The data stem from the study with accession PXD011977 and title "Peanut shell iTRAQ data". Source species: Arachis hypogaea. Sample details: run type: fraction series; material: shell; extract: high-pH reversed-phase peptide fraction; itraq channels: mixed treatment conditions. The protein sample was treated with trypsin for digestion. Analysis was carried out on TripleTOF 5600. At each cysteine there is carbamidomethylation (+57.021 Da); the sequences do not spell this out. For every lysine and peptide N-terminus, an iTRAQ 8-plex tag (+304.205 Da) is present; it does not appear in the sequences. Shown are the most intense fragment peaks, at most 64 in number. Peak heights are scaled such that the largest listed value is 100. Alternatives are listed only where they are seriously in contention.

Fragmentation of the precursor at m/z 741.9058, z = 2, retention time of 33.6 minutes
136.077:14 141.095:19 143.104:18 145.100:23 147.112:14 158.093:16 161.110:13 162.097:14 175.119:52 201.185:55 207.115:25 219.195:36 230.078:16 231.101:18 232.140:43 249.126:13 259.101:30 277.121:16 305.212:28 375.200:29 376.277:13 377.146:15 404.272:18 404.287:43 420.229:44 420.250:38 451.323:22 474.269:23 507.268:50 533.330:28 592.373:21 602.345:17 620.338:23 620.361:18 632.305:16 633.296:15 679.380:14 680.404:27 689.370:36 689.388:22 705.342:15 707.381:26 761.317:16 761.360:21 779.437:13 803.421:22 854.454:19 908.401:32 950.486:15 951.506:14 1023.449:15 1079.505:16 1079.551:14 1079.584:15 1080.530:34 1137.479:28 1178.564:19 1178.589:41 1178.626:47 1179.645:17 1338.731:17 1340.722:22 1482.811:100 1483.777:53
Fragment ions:
175.119 → y1
232.140 → y2
474.269 → y4
803.421 → y7
950.486 → y8
1079.551 → y9
404.287 → b1
533.330 → b2
680.404 → b3
158.093 → y1-NH3
1482.811 → parent
305.212 → tag ion
Call: VEFVTEIEGR, 99%
Calculated monoisotopic mass: 1481.8033 Da; Bonds covered: 6 of 9; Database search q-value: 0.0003; Source protein: Ferredoxin thioredoxin reductase alpha chain domain-containing protein (Ahy_B05g074410, A0A444YYT2); Position in protein: 138-147; Taxon: Arachis hypogaea